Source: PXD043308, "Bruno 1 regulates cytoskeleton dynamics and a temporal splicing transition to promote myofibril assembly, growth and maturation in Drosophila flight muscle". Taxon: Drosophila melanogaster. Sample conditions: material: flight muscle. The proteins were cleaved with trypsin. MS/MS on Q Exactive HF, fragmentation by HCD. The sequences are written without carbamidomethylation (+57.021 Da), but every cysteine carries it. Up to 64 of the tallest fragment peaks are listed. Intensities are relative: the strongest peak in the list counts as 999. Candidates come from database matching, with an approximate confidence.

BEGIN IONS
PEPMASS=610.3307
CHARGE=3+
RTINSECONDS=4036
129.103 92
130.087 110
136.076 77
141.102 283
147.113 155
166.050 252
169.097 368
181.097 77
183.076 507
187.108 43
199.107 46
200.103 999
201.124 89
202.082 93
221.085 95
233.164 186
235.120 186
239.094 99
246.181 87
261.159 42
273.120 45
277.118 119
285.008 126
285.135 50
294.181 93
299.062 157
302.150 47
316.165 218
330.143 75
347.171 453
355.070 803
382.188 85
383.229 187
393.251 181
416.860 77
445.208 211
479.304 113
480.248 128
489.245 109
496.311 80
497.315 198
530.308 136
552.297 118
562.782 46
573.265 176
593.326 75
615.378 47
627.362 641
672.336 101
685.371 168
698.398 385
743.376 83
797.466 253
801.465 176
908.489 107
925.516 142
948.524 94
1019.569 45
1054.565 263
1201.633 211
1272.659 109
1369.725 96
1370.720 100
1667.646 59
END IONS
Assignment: AQFLPAFEQVAPHFVK, near certain
Mods: none
Elemental formula: C89H129N21O21
Mass error: +1.7 ppm
Intensity explained: 66%
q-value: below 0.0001
Source protein: FI07923p (Karybeta3, Q9VN44)
Location: 856-871
Taxon: Drosophila melanogaster
Order not fixed by the main ion series: A1-Q2
Ion assignments:
129.103	y1-H2O
130.087	y1-NH3
141.102	int PA-CO
147.113	y1
169.097	int PA
183.076	b2-NH3
200.103	b2
233.164	int FL-CO
235.120	int PH
246.181	y2
261.159	int FL
277.118	int FE
285.135	int HF
316.165	int PAF
330.143	b3-NH3
347.171	b3
382.188	int PHF
393.251	y3
445.208	int PAFE
530.308	y4
573.265	int PAFEQ
627.362	y5
672.336	int PAFEQV
685.371	y12++
698.398	y6
797.466	y7
908.489	y8-NH3
925.516	y8
1054.565	y9
1201.633	y10
1272.659	y11
1369.725	y12
1370.720	y12 iso1
Another precursor seems to contribute: SNAFWLEVVR [z=2] - b2 202.082, b3 273.120, y5 615.378, y6 801.465, y7 948.524, y8 1019.569